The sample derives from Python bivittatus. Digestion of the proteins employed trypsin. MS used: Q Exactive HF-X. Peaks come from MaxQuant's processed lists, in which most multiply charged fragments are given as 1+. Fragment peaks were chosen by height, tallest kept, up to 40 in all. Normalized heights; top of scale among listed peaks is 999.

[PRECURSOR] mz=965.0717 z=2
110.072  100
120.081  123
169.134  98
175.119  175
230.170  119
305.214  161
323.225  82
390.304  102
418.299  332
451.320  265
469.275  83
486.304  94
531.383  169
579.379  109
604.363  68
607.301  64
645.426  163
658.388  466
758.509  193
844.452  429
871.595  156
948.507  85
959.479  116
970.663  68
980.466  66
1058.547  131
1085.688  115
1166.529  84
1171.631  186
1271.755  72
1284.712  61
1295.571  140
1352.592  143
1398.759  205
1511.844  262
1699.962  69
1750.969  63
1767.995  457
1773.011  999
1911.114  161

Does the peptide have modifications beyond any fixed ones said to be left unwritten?
Yes. To be listed: a TMTpro tag on the N-terminus.

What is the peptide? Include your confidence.
[+304.2071]-LLNLLVDADTAPLTR
Confidence: high, 99%

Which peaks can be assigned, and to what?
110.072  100 [n/a]
120.081  123 [n/a]
169.134  98 [n/a]
175.119  175 [y1]
230.170  119 [n/a]
305.214  161 [intact tag]
323.225  82 [n/a]
390.304  102 [a1]
418.299  332 [b1]
451.320  265 [n/a]
469.275  83 [y4-NH3]
486.304  94 [y4]
531.383  169 [b2]
579.379  109 [n/a]
604.363  68 [n/a]
607.301  64 [n/a]
645.426  163 [b3]
658.388  466 [y6]
758.509  193 [b4]
844.452  429 [y8]
871.595  156 [b5]
948.507  85 [n/a]
959.479  116 [y9]
970.663  68 [b6]
980.466  66 [n/a]
1058.547  131 [y10]
1085.688  115 [b7]
1166.529  84 [n/a]
1171.631  186 [y11]
1271.755  72 [b9]
1284.712  61 [y12]
1295.571  140 [n/a]
1352.592  143 [n/a]
1398.759  205 [y13]
1511.844  262 [y14]
1699.962  69 [n/a]
1750.969  63 [n/a]
1767.995  457 [n/a]
1773.011  999 [n/a]
1911.114  161 [n/a]